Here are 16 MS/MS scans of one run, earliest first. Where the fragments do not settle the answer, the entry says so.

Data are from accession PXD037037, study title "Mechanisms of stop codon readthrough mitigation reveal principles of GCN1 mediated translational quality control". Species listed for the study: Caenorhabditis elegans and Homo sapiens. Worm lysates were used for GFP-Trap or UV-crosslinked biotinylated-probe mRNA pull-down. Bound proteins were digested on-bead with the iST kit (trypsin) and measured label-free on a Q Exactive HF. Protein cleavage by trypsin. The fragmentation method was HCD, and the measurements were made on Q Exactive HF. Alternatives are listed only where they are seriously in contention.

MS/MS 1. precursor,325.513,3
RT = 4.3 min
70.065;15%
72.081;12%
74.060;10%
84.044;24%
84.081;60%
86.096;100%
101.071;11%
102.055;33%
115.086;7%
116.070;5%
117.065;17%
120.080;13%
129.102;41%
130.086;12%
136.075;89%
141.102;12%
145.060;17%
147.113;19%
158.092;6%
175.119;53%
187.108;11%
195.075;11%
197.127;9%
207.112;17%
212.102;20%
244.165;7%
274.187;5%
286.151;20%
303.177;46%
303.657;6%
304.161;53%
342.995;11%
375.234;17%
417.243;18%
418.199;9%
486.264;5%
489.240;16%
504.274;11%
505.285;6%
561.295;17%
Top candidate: REKTSEPK
Match probability: 0.90
Modified residues: none
Bond coverage: 4 of 7
Residues the ladder does not order: R1-E2, K3-S5
Peak assignments: 70.065 [imm(P)] | 74.060 [y1²⁺] | 84.044 [imm(E-H2O)] | 84.081 [imm(K-NH3)] | 102.055 [imm(E)] | 129.102 [y1-H2O] | 130.086 [y1-NH3] | 147.113 [y1] | 187.108 [y3²⁺] | 244.165 [y2] | 286.151 [b2]

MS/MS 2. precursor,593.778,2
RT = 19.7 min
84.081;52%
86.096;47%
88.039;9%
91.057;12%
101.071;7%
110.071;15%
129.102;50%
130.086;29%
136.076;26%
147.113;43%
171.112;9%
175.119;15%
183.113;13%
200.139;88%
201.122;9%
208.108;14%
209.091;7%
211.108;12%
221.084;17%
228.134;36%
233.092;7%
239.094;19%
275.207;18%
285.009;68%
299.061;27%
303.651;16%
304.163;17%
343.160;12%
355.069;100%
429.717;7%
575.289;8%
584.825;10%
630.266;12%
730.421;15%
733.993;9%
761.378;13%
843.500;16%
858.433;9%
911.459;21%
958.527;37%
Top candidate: not identified
A peptide near this m/z would explain some peaks: NLDISRPDKK, charge 2, m/z 593.33; its peaks: 147.113 [y1] | 228.134 [b2] | 275.207 [y2] | 343.160 [b3] | 730.421 [y6] | 843.500 [y7] | 911.459 [b8] | 958.527 [y8]

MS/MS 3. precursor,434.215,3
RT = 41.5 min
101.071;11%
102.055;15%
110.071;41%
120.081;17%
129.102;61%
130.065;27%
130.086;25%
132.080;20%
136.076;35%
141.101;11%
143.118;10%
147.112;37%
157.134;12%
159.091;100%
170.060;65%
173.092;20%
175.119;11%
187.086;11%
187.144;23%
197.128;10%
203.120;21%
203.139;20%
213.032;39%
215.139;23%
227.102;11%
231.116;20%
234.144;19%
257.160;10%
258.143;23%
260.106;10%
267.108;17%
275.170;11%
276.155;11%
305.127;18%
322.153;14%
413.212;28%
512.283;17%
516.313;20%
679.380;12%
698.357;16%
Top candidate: NPEYVWVHEK
Match probability: 0.99
Modified residues: none
Bond coverage: 5 of 9
Residues the ladder does not order: N1-V5
Peak assignments: 102.055 [imm(E)] | 110.071 [imm(H)] | 129.102 [y1-H2O] | 130.086 [y1-NH3] | 136.076 [imm(Y)] | 147.112 [y1] | 159.091 [imm(W)] | 258.143 [y2-H2O] | 276.155 [y2] | 413.212 [y3] | 512.283 [y4] | 698.357 [y5]

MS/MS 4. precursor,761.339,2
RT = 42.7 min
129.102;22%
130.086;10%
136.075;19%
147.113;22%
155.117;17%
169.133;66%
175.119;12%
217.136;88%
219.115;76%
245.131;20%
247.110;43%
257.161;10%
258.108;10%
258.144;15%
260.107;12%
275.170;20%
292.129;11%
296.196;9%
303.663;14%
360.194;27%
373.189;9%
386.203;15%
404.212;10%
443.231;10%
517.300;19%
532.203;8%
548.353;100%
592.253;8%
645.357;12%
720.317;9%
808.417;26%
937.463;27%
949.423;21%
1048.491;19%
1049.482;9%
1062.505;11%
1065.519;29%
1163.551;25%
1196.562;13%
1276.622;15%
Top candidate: (+42.01)-M(+15.99)AAAGWRDGSGQEK
Match probability: 0.60
Competing matches: (+42.01)-M(+15.99)AAAGWRDGSGEQK - 0.05; another sequence or form - 0.35
Peak assignments under the best match: 129.102 [y1-H2O] | 130.086 [y1-NH3] | 147.113 [y1] | 258.144 [y2-H2O] | 386.203 [y3-H2O] | 404.212 [y3] | 443.231 [y4-H2O] | 720.317 [y7] | 1062.505 [y9]

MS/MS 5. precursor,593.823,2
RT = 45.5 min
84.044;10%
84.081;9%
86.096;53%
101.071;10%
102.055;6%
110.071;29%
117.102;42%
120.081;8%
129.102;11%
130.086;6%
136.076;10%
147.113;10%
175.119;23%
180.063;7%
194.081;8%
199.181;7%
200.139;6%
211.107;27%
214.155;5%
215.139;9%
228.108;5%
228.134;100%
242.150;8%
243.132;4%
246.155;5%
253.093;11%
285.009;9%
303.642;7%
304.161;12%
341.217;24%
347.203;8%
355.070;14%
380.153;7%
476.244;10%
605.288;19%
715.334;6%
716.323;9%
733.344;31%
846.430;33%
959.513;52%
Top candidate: VQLLQEETAR
Match probability: 0.99
Modified residues: none
Bond coverage: 8 of 9
Residues the ladder does not order: V1-Q2
Peak assignments: 84.044 [imm(E-H2O)] | 86.096 [imm(L/I)] | 101.071 [imm(Q)] | 102.055 [imm(E)] | 175.119 [y1] | 200.139 [a2] | 211.107 [b2-NH3] | 214.155 [int QL-CO] | 228.134 [b2] | 242.150 [int QL] | 246.155 [y2] | 341.217 [b3] | 347.203 [y3] | 476.244 [y4] | 605.288 [y5] | 715.334 [y6-H2O] | 716.323 [y6-NH3] | 733.344 [y6] | 846.430 [y7] | 959.513 [y8]

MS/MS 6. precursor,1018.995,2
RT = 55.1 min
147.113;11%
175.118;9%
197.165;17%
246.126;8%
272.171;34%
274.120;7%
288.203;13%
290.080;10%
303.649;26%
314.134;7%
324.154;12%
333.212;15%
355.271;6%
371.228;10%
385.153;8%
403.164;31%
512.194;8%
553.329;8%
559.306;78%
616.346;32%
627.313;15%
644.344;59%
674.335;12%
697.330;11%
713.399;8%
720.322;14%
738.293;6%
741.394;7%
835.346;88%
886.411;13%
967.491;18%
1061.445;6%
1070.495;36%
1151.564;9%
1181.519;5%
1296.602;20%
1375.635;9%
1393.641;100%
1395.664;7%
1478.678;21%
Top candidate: KLEC(+57.02)LPPEPSPDDPESVK
Match probability: 0.99
Modified residues: carbamidomethylation on C4
Bond coverage: 9 of 17
Residues the ladder does not order: K1-E3, C4-L5, P7-E8, P9-S10, P11-D12, P14-E15, S16-V17
Peak assignments: 147.113 [y1] | 246.126 [int C(+57.02)L-CO] | 274.120 [int C(+57.02)L] | 290.080 [int EC(+57.02)] | 314.134 [int EPS] | 324.154 [int PPE] | 333.212 [y3] | 371.228 [b3] | 385.153 [int LEC(+57.02)-H2O] | 403.164 [int LEC(+57.02)] | 512.194 [int PSPDD] | 559.306 [y5] | 616.346 [a5] | 627.313 [b5-NH3] | 644.344 [b5] | 674.335 [y6] | 697.330 [y13²⁺] | 713.399 [a6] | 741.394 [b6] | 886.411 [y8] | 967.491 [b8] | 1070.495 [y10] | 1151.564 [b10] | 1181.519 [y11-H2O] | 1296.602 [y12] | 1375.635 [y13-H2O] | 1393.641 [y13] | 1478.678 [b13]

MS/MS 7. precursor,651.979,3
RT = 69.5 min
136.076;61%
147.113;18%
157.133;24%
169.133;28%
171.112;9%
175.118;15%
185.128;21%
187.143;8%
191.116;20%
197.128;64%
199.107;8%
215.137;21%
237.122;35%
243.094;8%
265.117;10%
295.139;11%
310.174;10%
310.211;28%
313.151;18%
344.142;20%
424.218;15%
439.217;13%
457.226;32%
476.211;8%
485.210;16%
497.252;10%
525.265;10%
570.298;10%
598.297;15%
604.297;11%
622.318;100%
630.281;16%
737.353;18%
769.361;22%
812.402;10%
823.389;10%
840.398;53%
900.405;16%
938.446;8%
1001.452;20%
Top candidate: AFEHLGNALTYDPTNYK
Match probability: 0.99
Modified residues: none
Bond coverage: 12 of 16
Residues the ladder does not order: A1-H4, G6-N7
Peak assignments: 136.076 [imm(Y)] | 147.113 [y1] | 157.133 [int AL-CO] | 171.112 [int LG] | 185.128 [int AL] | 187.143 [int LT-CO] | 191.116 [a2] | 197.128 [int LT-H2O] | 199.107 [int PT] | 215.137 [int LT] | 237.122 [int TY-CO] | 265.117 [int TY] | 295.139 [int PTN-H2O] | 310.174 [y2] | 313.151 [int PTN] | 424.218 [y3] | 476.211 [int PTNY] | 485.210 [b4] | 525.265 [y4] | 570.298 [a5] | 598.297 [b5] | 622.318 [y5] | 737.353 [y6] | 769.361 [b7] | 812.402 [a8] | 840.398 [b8] | 900.405 [y7] | 1001.452 [y8]

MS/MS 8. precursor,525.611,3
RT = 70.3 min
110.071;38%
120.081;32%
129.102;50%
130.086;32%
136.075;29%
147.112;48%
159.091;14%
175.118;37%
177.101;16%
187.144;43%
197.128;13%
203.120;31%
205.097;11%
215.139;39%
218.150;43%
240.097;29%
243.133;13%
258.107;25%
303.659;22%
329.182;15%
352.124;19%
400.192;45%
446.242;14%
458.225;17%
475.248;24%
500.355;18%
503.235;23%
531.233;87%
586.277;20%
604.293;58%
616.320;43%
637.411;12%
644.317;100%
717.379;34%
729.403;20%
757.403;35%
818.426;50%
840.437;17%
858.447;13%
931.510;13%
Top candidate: ERNMLLTLEQEAK
Match probability: 0.99
Modified residues: none
Bond coverage: 9 of 12
Residues the ladder does not order: E1-N3, Q10-E11
Peak assignments: 129.102 [y1-H2O] | 130.086 [y1-NH3] | 147.112 [y1] | 187.144 [int LT-CO] | 197.128 [int LT-H2O] | 215.139 [int LT] | 218.150 [y2] | 240.097 [int EQ-H2O] | 243.133 [int LE] | 258.107 [int EQ] | 329.182 [y3-H2O] | 400.192 [b3] | 458.225 [y4-NH3] | 475.248 [y4] | 531.233 [b4] | 586.277 [y5-H2O] | 604.293 [y5] | 616.320 [a5] | 644.317 [b5] | 717.379 [y6] | 729.403 [a6] | 757.403 [b6] | 818.426 [y7] | 840.437 [b7-H2O] | 858.447 [b7] | 931.510 [y8]

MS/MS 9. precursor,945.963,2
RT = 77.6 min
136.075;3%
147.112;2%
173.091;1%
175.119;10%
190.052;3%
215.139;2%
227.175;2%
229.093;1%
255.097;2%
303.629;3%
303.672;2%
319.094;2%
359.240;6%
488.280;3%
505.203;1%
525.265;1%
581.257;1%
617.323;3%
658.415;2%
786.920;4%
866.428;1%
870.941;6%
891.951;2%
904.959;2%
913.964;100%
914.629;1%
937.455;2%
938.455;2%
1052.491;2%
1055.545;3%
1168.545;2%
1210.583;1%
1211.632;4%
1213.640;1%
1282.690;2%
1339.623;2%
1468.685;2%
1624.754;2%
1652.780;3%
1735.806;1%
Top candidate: (+42.01)-M(+15.99)EATTAGVGRLEEEALR
Match probability: 0.90
Modified residues: acetylation on the N-terminus and oxidation on M1
Bond coverage: 6 of 16
Residues the ladder does not order: A3-E12, A15-L16
Peak assignments: 175.119 [y1] | 190.052 [b1] | 255.097 [b2-CH4SO] | 319.094 [b2] | 359.240 [y3] | 488.280 [y4] | 617.323 [y5] | 786.920 [y15²⁺] | 913.964 [precursor-CH4SO²⁺] | 937.455 [precursor-NH3²⁺] | 1055.545 [y9-NH3] | 1211.632 [y11-NH3] | 1468.685 [b14-CH4SO]

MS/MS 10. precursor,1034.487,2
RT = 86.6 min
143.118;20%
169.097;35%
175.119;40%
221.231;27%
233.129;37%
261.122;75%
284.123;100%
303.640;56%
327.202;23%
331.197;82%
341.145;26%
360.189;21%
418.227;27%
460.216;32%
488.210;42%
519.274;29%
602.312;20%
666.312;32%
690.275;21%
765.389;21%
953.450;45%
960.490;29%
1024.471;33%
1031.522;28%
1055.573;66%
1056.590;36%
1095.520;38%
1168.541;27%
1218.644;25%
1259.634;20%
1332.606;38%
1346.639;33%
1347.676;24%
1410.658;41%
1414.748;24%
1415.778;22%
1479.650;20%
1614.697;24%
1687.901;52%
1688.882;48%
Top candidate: VAPADGFSDLAMQVM(+15.99)TSPSK
Match probability: 0.90
Modified residues: oxidation on M15
Bond coverage: 8 of 19
Residues the ladder does not order: V1-F7, S8-L10, M12-Q13, P18-K20
Peak assignments: 143.118 [a2] | 284.123 [int PAD] | 331.197 [y3] | 341.145 [int PADG] | 418.227 [y4] | 488.210 [int PADGF] | 519.274 [y5] | 602.312 [y6-CH4SO] | 666.312 [y6] | 765.389 [y7] | 1024.471 [y9] | 1031.522 [y10-CH4SO] | 1095.520 [y10] | 1259.634 [y12-CH4SO] | 1410.658 [y13]

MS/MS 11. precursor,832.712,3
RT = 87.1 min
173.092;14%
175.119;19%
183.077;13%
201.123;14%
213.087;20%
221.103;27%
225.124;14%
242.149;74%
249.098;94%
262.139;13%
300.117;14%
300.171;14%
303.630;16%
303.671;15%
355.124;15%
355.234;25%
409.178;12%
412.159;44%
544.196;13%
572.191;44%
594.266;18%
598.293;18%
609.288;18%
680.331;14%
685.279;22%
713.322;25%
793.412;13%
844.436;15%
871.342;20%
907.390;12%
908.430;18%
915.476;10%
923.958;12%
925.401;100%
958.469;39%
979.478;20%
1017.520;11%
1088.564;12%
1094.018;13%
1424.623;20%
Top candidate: LQLWWC(+57.02)GGAPDSSIPDDHQGEK
Match probability: 0.90
Modified residues: carbamidomethylation on C6
Bond coverage: 6 of 21
Residues the ladder does not order: L1-Q2, W4-A9, P10-I14, P15-D16, H18-K22
Peak assignments: 225.124 [b2-NH3] | 242.149 [b2] | 300.117 [int PDS] | 355.234 [b3] | 598.293 [y5] | 713.322 [y6] | 907.390 [y8-H2O] | 925.401 [y8] | 1424.623 [y13]

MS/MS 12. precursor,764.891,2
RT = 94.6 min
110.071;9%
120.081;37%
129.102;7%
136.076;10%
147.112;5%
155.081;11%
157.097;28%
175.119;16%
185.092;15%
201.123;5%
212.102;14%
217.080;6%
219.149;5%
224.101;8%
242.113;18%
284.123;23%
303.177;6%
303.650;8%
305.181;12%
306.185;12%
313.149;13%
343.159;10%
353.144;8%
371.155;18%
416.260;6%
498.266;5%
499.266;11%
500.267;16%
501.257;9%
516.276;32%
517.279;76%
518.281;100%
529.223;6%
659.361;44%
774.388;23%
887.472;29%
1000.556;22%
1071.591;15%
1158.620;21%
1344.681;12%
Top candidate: SPGESALLDGWLQR
Match probability: 0.99
Modified residues: none
Bond coverage: 11 of 13
Residues the ladder does not order: S1-P2, G10-W11
Peak assignments: 155.081 [int PG] | 157.097 [a2] | 175.119 [y1] | 185.092 [b2] | 217.080 [int ES] | 224.101 [b3-H2O] | 242.113 [b3] | 284.123 [int PGE] | 303.177 [y2] | 343.159 [a4] | 353.144 [b4-H2O] | 371.155 [b4] | 416.260 [y3] | 529.223 [b6] | 659.361 [y5] | 774.388 [y6] | 887.472 [y7] | 1000.556 [y8] | 1071.591 [y9] | 1158.620 [y10] | 1344.681 [y12]

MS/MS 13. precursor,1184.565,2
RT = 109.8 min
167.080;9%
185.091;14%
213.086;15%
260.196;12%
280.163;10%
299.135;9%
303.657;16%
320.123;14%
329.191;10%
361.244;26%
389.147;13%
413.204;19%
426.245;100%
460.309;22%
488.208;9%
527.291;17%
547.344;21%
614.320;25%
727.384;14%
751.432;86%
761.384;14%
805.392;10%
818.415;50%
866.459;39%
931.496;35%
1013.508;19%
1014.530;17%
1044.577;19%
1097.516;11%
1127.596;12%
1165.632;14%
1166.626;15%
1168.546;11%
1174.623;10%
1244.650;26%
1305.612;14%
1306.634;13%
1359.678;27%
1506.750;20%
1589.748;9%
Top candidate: SSPSLDQM(+15.99)FDAEILGFSTPPGR
Match probability: 0.90
Modified residues: oxidation on M8
Bond coverage: 12 of 21
Residues the ladder does not order: P3-M8, A11-E12, P20-R22
Peak assignments: 167.080 [int SP-H2O] | 185.091 [int SP] | 329.191 [y3] | 426.245 [y4] | 527.291 [y5] | 614.320 [y6] | 761.384 [y7] | 818.415 [y8] | 931.496 [y9] | 1044.577 [y10] | 1097.516 [y20²⁺] | 1244.650 [y12] | 1359.678 [y13] | 1506.750 [y14]

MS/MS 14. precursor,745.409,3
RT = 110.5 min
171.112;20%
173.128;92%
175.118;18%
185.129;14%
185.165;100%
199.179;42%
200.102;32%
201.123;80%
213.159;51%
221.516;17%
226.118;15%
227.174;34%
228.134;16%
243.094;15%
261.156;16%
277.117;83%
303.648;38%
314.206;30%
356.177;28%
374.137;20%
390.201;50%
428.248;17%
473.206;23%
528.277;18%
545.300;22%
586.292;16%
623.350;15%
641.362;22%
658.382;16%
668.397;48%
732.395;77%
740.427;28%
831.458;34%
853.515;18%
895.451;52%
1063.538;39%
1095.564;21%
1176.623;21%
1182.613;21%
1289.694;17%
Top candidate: LVAGSLAGAIAQSSIYPM(+15.99)EVLK
Match probability: 0.90
Modified residues: oxidation on M18
Bond coverage: 8 of 21
Residues the ladder does not order: L1-V2, A3-S5, L6-A9, A11-Q12, S14-I15, P17-K22
Peak assignments: 185.165 [a2] | 200.102 [int AGA] | 213.159 [b2] | 228.134 [int VAG] | 374.137 [int PM(+15.99)E] | 428.248 [b5] | 473.206 [int PM(+15.99)EV] | 586.292 [int PM(+15.99)EVL] | 668.397 [y6-CH4SO] | 732.395 [y6] | 740.427 [b9] | 831.458 [y7-CH4SO] | 853.515 [b10] | 895.451 [y7] | 1095.564 [y9] | 1182.613 [y10]

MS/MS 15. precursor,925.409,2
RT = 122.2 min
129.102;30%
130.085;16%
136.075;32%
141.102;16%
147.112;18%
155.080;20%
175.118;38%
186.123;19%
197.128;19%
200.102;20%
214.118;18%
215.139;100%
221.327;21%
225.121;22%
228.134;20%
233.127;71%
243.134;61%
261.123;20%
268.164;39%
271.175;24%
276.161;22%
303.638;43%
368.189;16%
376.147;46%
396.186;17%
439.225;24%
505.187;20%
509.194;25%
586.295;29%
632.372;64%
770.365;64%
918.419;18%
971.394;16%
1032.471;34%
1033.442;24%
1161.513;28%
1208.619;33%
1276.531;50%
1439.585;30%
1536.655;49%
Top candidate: unidentified

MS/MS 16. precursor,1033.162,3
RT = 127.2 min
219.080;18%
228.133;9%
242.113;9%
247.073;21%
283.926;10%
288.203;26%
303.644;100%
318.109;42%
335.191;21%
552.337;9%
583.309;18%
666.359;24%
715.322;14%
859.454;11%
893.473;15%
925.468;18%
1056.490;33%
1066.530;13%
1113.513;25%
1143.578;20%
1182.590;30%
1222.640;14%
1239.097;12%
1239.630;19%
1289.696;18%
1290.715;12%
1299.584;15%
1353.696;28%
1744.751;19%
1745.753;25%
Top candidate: ERWENPLMGWASTADPLSNM(+15.99)VLTFSTK
Match probability: 0.90
Modified residues: oxidation on M20
Bond coverage: 9 of 26
Residues the ladder does not order: E1-N5, P6-L7, A11-D15, P16-L17, S18-L22, T23-F24, S25-K27
Peak assignments: 335.191 [y3] | 583.309 [y5] | 715.322 [b5] | 925.468 [b7] | 1056.490 [b8] | 1113.513 [b9] | 1143.578 [y10] | 1239.630 [y11-NH3] | 1299.584 [b10] | 1353.696 [y12] | 1744.751 [b15] | 1745.753 [b15 M+1]